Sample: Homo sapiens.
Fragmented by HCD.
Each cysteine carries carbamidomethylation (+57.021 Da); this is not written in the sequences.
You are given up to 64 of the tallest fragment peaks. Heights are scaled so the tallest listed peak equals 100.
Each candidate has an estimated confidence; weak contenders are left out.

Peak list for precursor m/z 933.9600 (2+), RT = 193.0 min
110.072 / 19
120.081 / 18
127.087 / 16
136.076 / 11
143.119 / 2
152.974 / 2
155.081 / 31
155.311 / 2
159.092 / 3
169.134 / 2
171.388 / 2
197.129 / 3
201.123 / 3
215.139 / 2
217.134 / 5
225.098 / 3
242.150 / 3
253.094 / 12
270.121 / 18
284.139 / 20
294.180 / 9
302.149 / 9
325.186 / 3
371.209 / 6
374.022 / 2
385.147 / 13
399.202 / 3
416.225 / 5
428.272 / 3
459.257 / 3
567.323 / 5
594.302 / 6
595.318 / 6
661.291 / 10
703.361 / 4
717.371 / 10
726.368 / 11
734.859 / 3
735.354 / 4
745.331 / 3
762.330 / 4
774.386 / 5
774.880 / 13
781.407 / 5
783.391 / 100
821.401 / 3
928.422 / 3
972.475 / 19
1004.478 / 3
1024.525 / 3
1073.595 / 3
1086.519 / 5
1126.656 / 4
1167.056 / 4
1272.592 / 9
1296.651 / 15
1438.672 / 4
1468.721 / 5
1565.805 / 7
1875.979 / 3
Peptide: GPFPPVWNPITYLDHN [very high, 99%]
Mods: none
Formula: C90H123N21O23
Error: -2.5 ppm
Matched intensity: 77%
Cleavages seen: 10 of 15
Source protein: Amine oxidase [flavin-containing] B (MAOB, P27338)
Precursor neutral mass: 1865.905 Da
Fragment ions: 110.072 = imm(H); 120.081 = imm(F); 127.087 = a2; 136.076 = imm(Y); 155.081 = b2; 159.092 = imm(W); 169.134 = internal PV-CO; 197.129 = internal PV; 215.139 = internal IT; 253.094 = y2-NH3; 270.121 = y2; 284.139 = b3-H2O; 294.180 = internal PPV; 302.149 = b3; 325.186 = internal NPI; 371.209 = a4; 385.147 = y3; 399.202 = b4; 594.302 = internal PPVWN; 595.318 = b6; 661.291 = y5; 703.361 = internal PITYLD; 734.859 = y12(2+); 735.354 = y12(2+) M+1; 762.330 = y6; 774.386 = y13-H2O(2+); 774.880 = y13-NH3(2+); 781.407 = b7; 783.391 = y13(2+); 972.475 = y8; 1086.519 = y9; 1272.592 = y10; 1468.721 = y12